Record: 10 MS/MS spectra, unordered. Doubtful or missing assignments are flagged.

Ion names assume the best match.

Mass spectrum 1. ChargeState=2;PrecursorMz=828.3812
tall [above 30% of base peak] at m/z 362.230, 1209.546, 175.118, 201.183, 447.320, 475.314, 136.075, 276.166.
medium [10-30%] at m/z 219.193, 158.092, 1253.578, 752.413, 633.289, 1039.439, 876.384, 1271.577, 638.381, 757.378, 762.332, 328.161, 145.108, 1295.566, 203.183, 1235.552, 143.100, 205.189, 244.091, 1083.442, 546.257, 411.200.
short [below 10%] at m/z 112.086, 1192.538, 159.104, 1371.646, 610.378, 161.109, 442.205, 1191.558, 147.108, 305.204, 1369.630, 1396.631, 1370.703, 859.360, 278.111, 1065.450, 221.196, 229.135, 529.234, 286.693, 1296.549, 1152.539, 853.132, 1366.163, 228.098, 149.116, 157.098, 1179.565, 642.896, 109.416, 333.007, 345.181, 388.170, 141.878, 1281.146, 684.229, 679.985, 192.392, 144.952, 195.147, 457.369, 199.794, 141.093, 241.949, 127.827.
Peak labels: 175.118: y1 +R; 276.166: y2 +T; 362.230: b1 +[+304.2054]-G; 475.314: b2 +L; 638.381: b3 +Y; 752.413: b4 +N; 158.092: y1-NH3; 345.181: y3-H3PO4; 1083.442: y10-H3PO4; 447.320: a2; 610.378: a3; 112.086: imm(R-NH3); 136.075: imm(Y)
Suggested sequence: [+304.2054]-GLYNESSGTS[+79.9663]TR - 40% or [+304.2054]-GLYNES[+79.9663]SGTSTR - 35% or [+304.2054]-GLYNESS[+79.9663]GTSTR - 20%
Too few site-determining ions to place the modification firmly.

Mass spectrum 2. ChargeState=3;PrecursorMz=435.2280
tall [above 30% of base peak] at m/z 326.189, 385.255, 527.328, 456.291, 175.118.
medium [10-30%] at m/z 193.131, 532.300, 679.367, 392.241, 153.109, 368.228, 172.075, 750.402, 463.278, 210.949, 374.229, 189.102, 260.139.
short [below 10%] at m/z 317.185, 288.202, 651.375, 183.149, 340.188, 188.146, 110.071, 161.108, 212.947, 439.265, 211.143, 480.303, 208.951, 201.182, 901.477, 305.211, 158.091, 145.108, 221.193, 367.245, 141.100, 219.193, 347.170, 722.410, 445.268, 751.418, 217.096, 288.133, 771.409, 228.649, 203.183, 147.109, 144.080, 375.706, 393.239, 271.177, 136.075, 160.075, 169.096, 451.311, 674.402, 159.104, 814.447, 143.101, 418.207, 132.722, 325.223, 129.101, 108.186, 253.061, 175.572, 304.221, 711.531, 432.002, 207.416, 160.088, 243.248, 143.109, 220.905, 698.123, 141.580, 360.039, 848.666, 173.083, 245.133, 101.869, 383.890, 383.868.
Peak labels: 175.118: y1 +R; 288.202: y2 +I; 385.255: y3 +P; 193.131: y3²⁺; 456.291: y4 +A; 228.649: y4²⁺; 527.328: y5 +A; 674.402: y6 +F; 392.241: b1 +[+304.2054]-S; 463.278: b2 +A; 158.091: y1-NH3; 271.177: y2-NH3; 367.245: y3-H2O; 368.228: y3-NH3; 439.265: y4-NH3; 814.447: y8-H3PO4; 445.268: b2-H2O; 532.300: b3-H3PO4; 679.367: b4-H3PO4; 750.402: b5-H3PO4; 141.100: int. AP-CO; 169.096: int. AP; 183.149: int. PI-CO; 211.143: int. PI; 305.211: cleaved tag
Suggested sequence: [+304.2054]-SAS[+79.9663]FAAPIR - 99%
Chemical formula: C48[13C]7H91N15[15N]O18P; Monoisotopic mass: 1302.6640 Da; Backbone bonds with an ion: 8 of 8

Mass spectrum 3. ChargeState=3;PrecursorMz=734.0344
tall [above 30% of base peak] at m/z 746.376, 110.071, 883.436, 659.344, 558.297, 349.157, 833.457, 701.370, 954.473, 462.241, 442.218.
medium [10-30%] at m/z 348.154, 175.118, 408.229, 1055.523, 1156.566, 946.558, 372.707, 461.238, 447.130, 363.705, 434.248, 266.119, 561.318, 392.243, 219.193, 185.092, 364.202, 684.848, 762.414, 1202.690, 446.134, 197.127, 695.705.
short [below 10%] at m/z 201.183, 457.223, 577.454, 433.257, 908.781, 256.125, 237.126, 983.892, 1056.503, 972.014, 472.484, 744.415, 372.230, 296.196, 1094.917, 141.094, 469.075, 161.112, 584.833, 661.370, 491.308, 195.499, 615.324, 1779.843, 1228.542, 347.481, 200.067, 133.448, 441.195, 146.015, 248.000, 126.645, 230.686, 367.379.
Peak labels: 175.118: y1 +R; 558.297: y5; 659.344: y6 +T; 746.376: y7 +S; 883.436: y8 +H; 442.218: y8²⁺; 954.473: y9 +A; 1055.523: y10 +T; 1156.566: y11 +T; 392.243: b1 +[+304.2054]-S; 491.308: b2 +V; 833.457: b6-H3PO4; 701.370: precursor-H3PO4³⁺; 110.071: imm(H)
Suggested sequence: [+304.2054]-SVSTT[+79.9663]ALTTAHSTPANTR - 40% or [+304.2054]-SVS[+79.9663]TTALTTAHSTPANTR - 30% or [+304.2054]-SVST[+79.9663]TALTTAHSTPANTR - 30%
Too few site-determining ions to place the modification firmly.

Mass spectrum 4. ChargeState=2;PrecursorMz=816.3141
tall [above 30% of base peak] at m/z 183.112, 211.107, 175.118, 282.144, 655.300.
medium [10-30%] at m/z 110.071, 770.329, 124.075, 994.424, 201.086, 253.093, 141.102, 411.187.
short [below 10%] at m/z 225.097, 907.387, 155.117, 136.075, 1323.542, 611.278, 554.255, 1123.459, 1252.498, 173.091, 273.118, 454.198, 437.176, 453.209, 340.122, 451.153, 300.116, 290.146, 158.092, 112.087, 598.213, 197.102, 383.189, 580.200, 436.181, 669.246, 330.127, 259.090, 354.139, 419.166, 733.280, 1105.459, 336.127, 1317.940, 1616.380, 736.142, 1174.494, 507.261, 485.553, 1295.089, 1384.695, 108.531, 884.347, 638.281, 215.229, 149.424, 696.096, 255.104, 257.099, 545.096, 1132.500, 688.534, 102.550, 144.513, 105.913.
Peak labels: 175.118: y1 +R; 290.146: y2 +D; 453.209: y3 +Y; 554.255: y4 +T; 655.300: y5 +T; 770.329: y6 +D; 907.387: y7 +H; 454.198: y7²⁺; 994.424: y8 +S; 1123.459: y9 +E; 1252.498: y10 +E; 1323.542: y11 +A; 158.092: y1-NH3; 273.118: y2-NH3; 436.181: y3-NH3; 638.281: y5-NH3; 1105.459: y9-H2O; 211.107: b2-H3PO4; 282.144: b3-H3PO4; 411.187: b4-H3PO4; 173.091: int. AE-CO; 197.102: int. SH-CO; 201.086: int. AE; 225.097: int. SH; 253.093: int. HD; 259.090: int. EE; 330.127: int. AEE; 336.127: int. ESH-H2O; 340.122: int. SHD; 354.139: int. ESH; 110.071: imm(H); 112.087: imm(R-NH3); 136.075: imm(Y)
Suggested sequence: [+42.0106]-S[+79.9663]VAEESHDTTYDR - 99%
Chemical formula: C63H95N18O31P; Monoisotopic mass: 1630.6148 Da; Backbone bonds with an ion: 11 of 12

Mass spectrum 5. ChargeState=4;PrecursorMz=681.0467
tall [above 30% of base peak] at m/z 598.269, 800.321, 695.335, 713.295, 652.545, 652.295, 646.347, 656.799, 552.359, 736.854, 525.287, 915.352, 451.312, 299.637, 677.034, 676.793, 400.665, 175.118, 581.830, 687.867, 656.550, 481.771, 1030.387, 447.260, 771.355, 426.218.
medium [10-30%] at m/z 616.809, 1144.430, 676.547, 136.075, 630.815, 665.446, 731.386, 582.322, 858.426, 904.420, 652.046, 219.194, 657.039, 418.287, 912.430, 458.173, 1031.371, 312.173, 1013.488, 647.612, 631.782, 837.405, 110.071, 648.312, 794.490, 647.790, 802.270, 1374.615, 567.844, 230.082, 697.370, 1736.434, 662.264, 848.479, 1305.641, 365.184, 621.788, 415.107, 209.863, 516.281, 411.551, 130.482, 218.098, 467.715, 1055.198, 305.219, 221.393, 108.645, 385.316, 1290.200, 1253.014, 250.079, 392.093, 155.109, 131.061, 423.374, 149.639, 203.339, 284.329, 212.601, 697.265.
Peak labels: 175.118: y1 +R; 312.173: y2 +H; 426.218: y3 +N; 598.269: y5 +GD; 299.637: y5²⁺; 713.295: y6 +D; 800.321: y7 +S; 400.665: y7²⁺; 915.352: y8 +D; 458.173: y8²⁺; 1030.387: y9 +D; 1144.430: y10 +N; 418.287: b1 +[+304.2054]-L; 447.260: b5²⁺; 630.815: b8²⁺ +S[+79.9663]SI; 695.335: b9²⁺ +E; 481.771: b6-H3PO4²⁺; 525.287: b7-H3PO4²⁺; 581.830: b8-H3PO4²⁺; 646.347: b9-H3PO4²⁺; 736.854: b10-H2O²⁺; 837.405: b12-H2O²⁺; 912.430: b14-H3PO4²⁺; 656.550: precursor-H3PO4⁴⁺; 676.547: precursor-H2O⁴⁺; 676.793: precursor-NH3⁴⁺; 110.071: imm(H); 656.799: precursor-H3PO4⁴⁺+i
Suggested sequence: [+304.2054]-LGRFDS[+79.9663]SIETSNDDSDGDNHR - 90% or [+304.2054]-LGRFDSS[+79.9663]IETSNDDSDGDNHR - 5%
Too few site-determining ions to place the modification firmly.
Chemical formula: C99[13C]7H166N34[15N]O47P; Monoisotopic mass: 2720.1618 Da; Backbone bonds with an ion: 13 of 20

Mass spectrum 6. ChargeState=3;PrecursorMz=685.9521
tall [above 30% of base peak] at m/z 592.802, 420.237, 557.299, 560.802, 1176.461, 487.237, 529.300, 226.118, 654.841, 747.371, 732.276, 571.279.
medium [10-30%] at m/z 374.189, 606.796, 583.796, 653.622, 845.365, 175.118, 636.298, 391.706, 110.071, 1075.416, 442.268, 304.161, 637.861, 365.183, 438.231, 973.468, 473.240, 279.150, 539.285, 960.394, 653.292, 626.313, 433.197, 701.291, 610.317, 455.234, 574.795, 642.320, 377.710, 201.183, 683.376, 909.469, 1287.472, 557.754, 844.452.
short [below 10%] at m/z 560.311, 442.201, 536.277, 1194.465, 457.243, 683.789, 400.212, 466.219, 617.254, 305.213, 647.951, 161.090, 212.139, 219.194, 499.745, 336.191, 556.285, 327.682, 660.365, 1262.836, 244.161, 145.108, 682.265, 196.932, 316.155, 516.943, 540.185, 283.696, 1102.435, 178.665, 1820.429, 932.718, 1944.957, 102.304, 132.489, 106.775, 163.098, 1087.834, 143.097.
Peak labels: 175.118: y1 +R; 304.161: y2 +E; 433.197: y3 +E; 420.237: b1 +[+304.2054]-D; 557.299: b2 +H; 279.150: b2²⁺; 327.682: b3²⁺ +P; 391.706: b4²⁺ +Q; 499.745: b6²⁺ +TD; 617.254: y5-H3PO4; 732.276: y6-H3PO4; 845.365: y7-H3PO4; 960.394: y8-H3PO4; 1075.416: y9-H3PO4; 1176.461: y10-H3PO4; 701.291: y12-H3PO4²⁺; 539.285: b2-H2O; 529.300: a2; 653.292: precursor-H3PO4³⁺; 110.071: imm(H); 305.213: cleaved tag; 653.622: precursor-H3PO4³⁺+i
Suggested sequence: [+304.2054]-DHPQTDDIDS[+79.9663]DEER - 99%
Chemical formula: C72[13C]7H123N23[15N]O38P; Monoisotopic mass: 2054.8373 Da; Backbone bonds with an ion: 8 of 13

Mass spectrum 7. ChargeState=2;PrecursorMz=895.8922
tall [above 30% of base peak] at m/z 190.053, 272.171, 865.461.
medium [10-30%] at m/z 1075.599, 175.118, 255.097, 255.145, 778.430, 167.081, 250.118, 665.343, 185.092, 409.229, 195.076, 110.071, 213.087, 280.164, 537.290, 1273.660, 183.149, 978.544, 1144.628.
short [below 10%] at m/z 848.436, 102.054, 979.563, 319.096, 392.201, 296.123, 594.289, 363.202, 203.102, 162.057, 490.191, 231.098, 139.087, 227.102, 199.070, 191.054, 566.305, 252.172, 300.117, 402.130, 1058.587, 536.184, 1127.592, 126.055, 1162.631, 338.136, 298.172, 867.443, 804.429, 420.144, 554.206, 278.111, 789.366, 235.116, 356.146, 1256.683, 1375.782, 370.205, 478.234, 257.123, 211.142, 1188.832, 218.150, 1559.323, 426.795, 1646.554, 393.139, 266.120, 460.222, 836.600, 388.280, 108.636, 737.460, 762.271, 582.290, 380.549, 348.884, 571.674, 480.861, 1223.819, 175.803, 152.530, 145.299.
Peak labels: 175.118: y1 +R; 272.171: y2 +P; 409.229: y3 +H; 537.290: y4 +Q; 665.343: y5 +Q; 778.430: y6 +L; 865.461: y7 +S; 978.544: y8 +I; 1075.599: y9 +P; 190.053: b1 +[+42.0106]-M[+15.9949]; 319.096: b2 +E; 420.144: b3 +T; 255.145: y2-NH3; 392.201: y3-NH3; 848.436: y7-NH3; 1144.628: y10-H3PO4; 1273.660: y11-H3PO4; 255.097: b2-CH4SO; 356.146: b3-CH4SO; 402.130: b3-H2O; 162.057: a1; 183.149: int. PI-CO; 203.102: int. ET-CO; 211.142: int. PI; 213.087: int. ET-H2O; 231.098: int. ET; 235.116: int. HP; 257.123: int. QQ; 370.205: int. LQQ; 102.054: imm(E); 110.071: imm(H); 191.054: b1+i
Suggested sequence: [+42.0106]-M[+15.9949]ETES[+79.9663]PISLQQHPR - 95% or [+42.0106]-M[+15.9949]ET[+79.9663]ESPISLQQHPR - 5%
Too few site-determining ions to place the modification firmly.
Chemical formula: C71H116N21O29PS; Monoisotopic mass: 1789.7706 Da; Backbone bonds with an ion: 12 of 13

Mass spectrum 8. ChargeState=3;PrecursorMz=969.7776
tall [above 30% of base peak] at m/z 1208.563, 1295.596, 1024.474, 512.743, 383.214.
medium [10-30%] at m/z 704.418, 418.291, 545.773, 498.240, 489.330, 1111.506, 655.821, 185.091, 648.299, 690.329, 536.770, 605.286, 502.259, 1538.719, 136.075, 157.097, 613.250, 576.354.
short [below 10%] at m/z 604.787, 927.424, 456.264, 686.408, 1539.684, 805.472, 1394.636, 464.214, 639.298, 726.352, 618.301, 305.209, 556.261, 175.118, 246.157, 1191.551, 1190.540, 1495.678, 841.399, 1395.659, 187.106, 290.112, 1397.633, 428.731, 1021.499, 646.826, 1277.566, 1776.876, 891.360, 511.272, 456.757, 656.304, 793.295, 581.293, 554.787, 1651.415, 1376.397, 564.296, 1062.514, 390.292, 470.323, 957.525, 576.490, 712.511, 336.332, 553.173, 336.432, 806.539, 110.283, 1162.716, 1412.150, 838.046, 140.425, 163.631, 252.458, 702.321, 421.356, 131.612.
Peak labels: 175.118: y1 +R; 246.157: y2 +A; 383.214: y3 +H; 498.240: y4 +D; 726.352: y6 +LD; 927.424: y8 +SN; 464.214: y8²⁺; 1024.474: y9 +P; 512.743: y9²⁺; 1111.506: y10 +S; 556.261: y10²⁺; 1208.563: y11 +P; 604.787: y11²⁺; 1295.596: y12 +S; 648.299: y12²⁺; 1538.719: y15 +GSV; 418.291: b1 +[+304.2054]-I; 489.330: b2 +A; 704.418: b4 +SQ; 805.472: b5 +T; 1190.540: y11-H2O; 1191.551: y11-NH3; 1277.566: y12-H2O; 639.298: y12-H2O²⁺; 686.408: b4-H2O; 157.097: int. SP-CO; 185.091: int. SP; 187.106: int. SV; 136.075: imm(Y); 305.209: cleaved tag; 605.286: y11²⁺+i
Suggested sequence: [+304.2054]-IASQTS[+79.9663]M[+15.9949]SYGSVSPSPSNLDDHAR - 75% or [+304.2054]-IASQTSM[+15.9949]S[+79.9663]YGSVSPSPSNLDDHAR - 20%
Too few site-determining ions to place the modification firmly.

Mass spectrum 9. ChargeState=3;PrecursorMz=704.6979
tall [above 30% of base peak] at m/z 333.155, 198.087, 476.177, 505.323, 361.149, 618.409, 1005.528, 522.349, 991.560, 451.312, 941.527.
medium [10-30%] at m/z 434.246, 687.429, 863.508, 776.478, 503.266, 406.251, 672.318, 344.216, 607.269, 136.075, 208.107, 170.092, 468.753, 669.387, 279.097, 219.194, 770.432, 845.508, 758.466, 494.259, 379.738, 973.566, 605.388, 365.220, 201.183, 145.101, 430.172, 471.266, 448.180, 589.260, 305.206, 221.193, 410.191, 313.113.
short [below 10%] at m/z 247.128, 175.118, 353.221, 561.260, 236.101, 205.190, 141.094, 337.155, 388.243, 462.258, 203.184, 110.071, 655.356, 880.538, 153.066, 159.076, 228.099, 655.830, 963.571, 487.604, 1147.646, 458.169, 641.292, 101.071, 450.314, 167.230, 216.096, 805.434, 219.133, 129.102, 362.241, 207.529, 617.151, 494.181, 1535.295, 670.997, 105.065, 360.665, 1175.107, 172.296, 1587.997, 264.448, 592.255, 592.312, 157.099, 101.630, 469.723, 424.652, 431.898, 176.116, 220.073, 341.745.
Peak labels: 451.312: y1 +K[+304.2054]; 522.349: y2 +A; 669.387: y3 +M[+15.9949]; 770.432: y4 +T; 434.246: y5²⁺ +P; 561.260: y7²⁺ +SS[+79.9663]; 406.251: b1 +[+304.2054]-T; 505.323: b2 +V; 618.409: b3 +L; 776.478: b5 +SA; 863.508: b6 +S; 991.560: b7 +Q; 605.388: y3-CH4SO; 468.753: y6-H3PO4²⁺; 687.429: b4-H2O; 758.466: b5-H2O; 845.508: b6-H2O; 973.566: b7-H2O; 963.571: a7; 101.071: imm(Q)
Suggested sequence: [+304.2054]-TVLSASQSS[+79.9663]PTM[+15.9949]AK[+304.2054] - 95%
Chemical formula: C72[13C]14H151N22[15N]2O32PS; Monoisotopic mass: 2111.0795 Da; Backbone bonds with an ion: 11 of 13

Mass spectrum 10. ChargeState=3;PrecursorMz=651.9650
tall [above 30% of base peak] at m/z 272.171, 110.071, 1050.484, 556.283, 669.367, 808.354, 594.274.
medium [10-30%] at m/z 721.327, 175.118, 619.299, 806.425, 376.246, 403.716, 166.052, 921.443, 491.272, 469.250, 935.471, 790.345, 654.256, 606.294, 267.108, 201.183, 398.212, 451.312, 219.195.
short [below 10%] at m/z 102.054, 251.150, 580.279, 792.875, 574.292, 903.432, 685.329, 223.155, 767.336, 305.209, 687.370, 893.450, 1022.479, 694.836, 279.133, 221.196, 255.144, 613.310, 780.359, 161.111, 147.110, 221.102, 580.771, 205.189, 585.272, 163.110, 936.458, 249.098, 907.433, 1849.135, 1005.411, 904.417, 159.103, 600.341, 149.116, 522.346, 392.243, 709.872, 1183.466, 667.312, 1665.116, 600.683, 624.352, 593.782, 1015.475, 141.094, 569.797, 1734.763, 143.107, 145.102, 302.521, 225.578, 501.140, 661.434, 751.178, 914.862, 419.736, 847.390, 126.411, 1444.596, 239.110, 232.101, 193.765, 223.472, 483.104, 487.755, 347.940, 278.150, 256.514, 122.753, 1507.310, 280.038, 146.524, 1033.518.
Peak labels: 175.118: y1 +R; 272.171: y2 +P; 654.256: y6; 767.336: y7 +L; 904.417: y8 +H; 376.246: b1 +[+304.2054]-A; 491.272: b2 +D; 606.294: b3 +D; 721.327: b4 +D; 808.354: b5 +S; 921.443: b6 +I; 1050.484: b7 +E; 594.274: b8²⁺ +H; 255.144: y2-NH3; 398.212: y4-H3PO4; 469.250: y5-H3PO4; 556.283: y6-H3PO4; 669.367: y7-H3PO4; 806.425: y8-H3PO4; 403.716: y8-H3PO4²⁺; 935.471: y9-H3PO4; 790.345: b5-H2O; 903.432: b6-H2O; 585.272: b8-H2O²⁺; 685.329: b10-H2O²⁺; 792.875: b13-H3PO4²⁺; 780.359: a5; 893.450: a6; 619.299: precursor-H3PO4³⁺; 223.155: int. HL-CO; 239.110: int. EH-CO; 249.098: int. EH-H2O; 251.150: int. HL; 267.108: int. EH; 102.054: imm(E); 110.071: imm(H); 305.209: cleaved tag
Suggested sequence: [+304.2054]-ADDDSIEHLSAGS[+79.9663]PR - 99%
Chemical formula: C70[13C]7H125N23[15N]O33P; Monoisotopic mass: 1952.8784 Da; Backbone bonds with an ion: 11 of 14

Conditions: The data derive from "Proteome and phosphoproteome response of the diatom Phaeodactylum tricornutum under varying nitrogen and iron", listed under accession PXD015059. The sample originates from Phaeodactylum tricornutum. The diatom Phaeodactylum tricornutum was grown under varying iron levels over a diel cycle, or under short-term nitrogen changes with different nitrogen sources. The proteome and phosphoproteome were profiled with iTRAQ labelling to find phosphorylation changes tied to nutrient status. Protein cleavage by trypsin. For these measurements the instrument was LTQ Orbitrap Velos.